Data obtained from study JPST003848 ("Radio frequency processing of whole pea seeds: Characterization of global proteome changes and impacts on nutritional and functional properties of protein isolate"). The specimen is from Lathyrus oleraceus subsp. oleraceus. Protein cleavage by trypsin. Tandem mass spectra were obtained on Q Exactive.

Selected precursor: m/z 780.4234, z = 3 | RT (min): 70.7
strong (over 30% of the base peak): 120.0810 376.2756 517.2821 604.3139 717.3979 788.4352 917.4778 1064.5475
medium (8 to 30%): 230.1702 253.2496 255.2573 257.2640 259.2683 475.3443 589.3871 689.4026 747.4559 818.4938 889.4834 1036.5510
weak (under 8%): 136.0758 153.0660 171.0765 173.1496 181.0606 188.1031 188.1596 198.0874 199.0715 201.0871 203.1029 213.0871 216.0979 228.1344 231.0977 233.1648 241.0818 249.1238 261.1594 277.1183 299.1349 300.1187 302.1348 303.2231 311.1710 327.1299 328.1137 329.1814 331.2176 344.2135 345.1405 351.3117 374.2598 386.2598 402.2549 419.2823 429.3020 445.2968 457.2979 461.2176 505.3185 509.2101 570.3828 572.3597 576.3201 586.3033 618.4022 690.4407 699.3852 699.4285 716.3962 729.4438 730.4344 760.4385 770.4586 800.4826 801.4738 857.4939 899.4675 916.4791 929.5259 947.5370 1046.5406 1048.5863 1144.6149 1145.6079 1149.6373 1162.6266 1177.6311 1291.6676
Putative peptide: [+229.1629]-TADSLAEFINTEAGTNVK[+229.1629] (high, 99%)
Calculated mass: 2338.2422 Da | Precursor mass error: +2.6 ppm | Share of listed intensity explained: 82% | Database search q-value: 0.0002 | Protein match: protein disulfide-isomerase (KIW84_064444, A0A9D4WBQ9) | Position in protein: 122-139 | Taxon: Pisum sativum | Measured neutral mass: 2338.248 Da
Assignments: 120.0810 immonium F, 188.1031 internal NT-CO, 198.0874 internal NT-H2O, 201.0871 internal AE, 203.1029 internal TE-CO, 213.0871 internal TE-H2O, 216.0979 internal NT, 228.1344 internal IN, 230.1702 cleaved tag, 231.0977 internal TE, 233.1648 internal FI-CO, 249.1238 internal EF-CO, 261.1594 internal FI, 277.1183 internal EF, 302.1348 internal TEA, 303.2231 a(1), 311.1710 internal INT-H2O, 327.1299 internal NTE-H2O, 329.1814 internal INT, 331.2176 b(1), 345.1405 internal NTE, 374.2598 a(2), 376.2756 y(1), 402.2549 b(2), 475.3443 y(2), 517.2821 b(3), 572.3597 y(3)-NH3, 576.3201 a(4), 586.3033 b(4)-H2O, 589.3871 y(3), 604.3139 b(4), 689.4026 a(5), 690.4407 y(4), 699.3852 b(5)-H2O, 717.3979 b(5), 729.4438 y(5)-H2O, 730.4344 y(5)-NH3, 747.4559 y(5), 760.4385 a(6), 788.4352 b(6), 800.4826 y(6)-H2O, 801.4738 y(6)-NH3, 818.4938 y(6), 889.4834 a(7), 899.4675 b(7)-H2O, 917.4778 b(7), 929.5259 y(7)-H2O, 947.5370 y(7), 1036.5510 a(8), 1046.5406 b(8)-H2O, 1048.5863 y(8), 1064.5475 b(8), 1144.6149 y(9)-H2O, 1145.6079 y(9)-NH3, 1149.6373 a(9), 1162.6266 y(9), 1177.6311 b(9), 1291.6676 b(10)